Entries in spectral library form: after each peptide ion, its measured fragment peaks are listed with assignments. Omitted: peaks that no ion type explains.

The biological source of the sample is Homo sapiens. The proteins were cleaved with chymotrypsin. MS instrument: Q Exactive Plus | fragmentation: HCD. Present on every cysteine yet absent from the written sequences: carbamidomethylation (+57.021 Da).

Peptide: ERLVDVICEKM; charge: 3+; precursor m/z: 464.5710
m_z=825.474 | rel=4 | id=b7
m_z=712.397 | rel=54 | id=b6
m_z=694.388 | rel=7 | id=b6-H2O
m_z=680.307 | rel=16 | id=y5
m_z=613.330 | rel=100 | id=b5
m_z=595.318 | rel=8 | id=b5-H2O
m_z=567.225 | rel=48 | id=y4
m_z=550.198 | rel=4 | id=y4-NH3
m_z=549.210 | rel=3 | id=y4-H2O
m_z=498.302 | rel=5 | id=b4
m_z=480.290 | rel=6 | id=b4-H2O
m_z=418.173 | rel=8 | id=CEK internal
m_z=407.194 | rel=7 | id=y3
m_z=403.165 | rel=3 | id=ICE internal
m_z=399.234 | rel=6 | id=b3
m_z=389.185 | rel=4 | id=y3-H2O
m_z=340.659 | rel=4 | id=y5^2+
m_z=290.080 | rel=16 | id=CE internal
m_z=286.150 | rel=4 | id=b2
m_z=284.116 | rel=4 | id=y4^2+
m_z=278.152 | rel=24 | id=y2
m_z=274.122 | rel=5 | id=IC internal
m_z=269.124 | rel=4 | id=b2-NH3
m_z=262.085 | rel=8 | id=CE-CO internal
m_z=258.145 | rel=3 | id=EK internal
m_z=240.134 | rel=17 | id=EK-H2O internal
m_z=150.058 | rel=5 | id=y1
m_z=133.043 | rel=7 | id=immonium C(cam)
m_z=104.053 | rel=5 | id=immonium M
m_z=102.055 | rel=7 | id=a1
Conf.: 0.99

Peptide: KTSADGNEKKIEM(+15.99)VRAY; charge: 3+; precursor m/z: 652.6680
m_z=1025.535 | rel=25 | id=y8
m_z=931.440 | rel=19 | id=b9
m_z=914.445 | rel=100 | id=y16^2+
m_z=863.922 | rel=82 | id=y15^2+
m_z=803.348 | rel=14 | id=b8
m_z=784.361 | rel=24 | id=y6
m_z=727.371 | rel=29 | id=y12^2+
m_z=720.362 | rel=27 | id=y6-CH4SO
m_z=646.989 | rel=49 | id=prec-NH3^3+
m_z=646.654 | rel=16 | id=prec-H2O^3+
m_z=530.272 | rel=23 | id=b10^2+
m_z=503.247 | rel=13 | id=b5
m_z=230.150 | rel=16 | id=b2
m_z=212.139 | rel=13 | id=b2-H2O
m_z=182.081 | rel=15 | id=y1
m_z=136.075 | rel=23 | id=immonium Y
m_z=101.107 | rel=11 | id=a1
Conf.: 0.99

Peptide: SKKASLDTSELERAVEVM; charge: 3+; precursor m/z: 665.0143
m_z=1075.538 | rel=4 | id=y9
m_z=1047.528 | rel=4 | id=b10
m_z=946.501 | rel=7 | id=y8
m_z=922.492 | rel=32 | id=b17^2+
m_z=913.480 | rel=7 | id=b17-H2O^2+
m_z=872.957 | rel=100 | id=b16^2+
m_z=863.952 | rel=11 | id=b16-H2O^2+
m_z=833.418 | rel=8 | id=y7
m_z=831.452 | rel=4 | id=b8
m_z=808.436 | rel=26 | id=b15^2+
m_z=799.423 | rel=3 | id=b15-H2O^2+
m_z=758.902 | rel=16 | id=b14^2+
m_z=730.413 | rel=7 | id=b7
m_z=723.379 | rel=6 | id=b13^2+
m_z=524.267 | rel=5 | id=b10^2+
m_z=515.264 | rel=4 | id=b10-H2O^2+
m_z=450.743 | rel=3 | id=b9-H2O^2+
m_z=415.266 | rel=6 | id=b4
m_z=344.229 | rel=3 | id=b3
m_z=249.127 | rel=22 | id=y2
m_z=229.119 | rel=7 | id=LD internal
m_z=217.082 | rel=3 | id=DT internal
m_z=216.134 | rel=13 | id=b2
m_z=201.124 | rel=10 | id=SL internal
m_z=183.113 | rel=3 | id=SL-H2O internal
m_z=171.113 | rel=3 | id=AV internal
m_z=150.058 | rel=75 | id=y1
m_z=104.053 | rel=17 | id=immonium M
m_z=102.055 | rel=10 | id=immonium E
Conf.: 0.99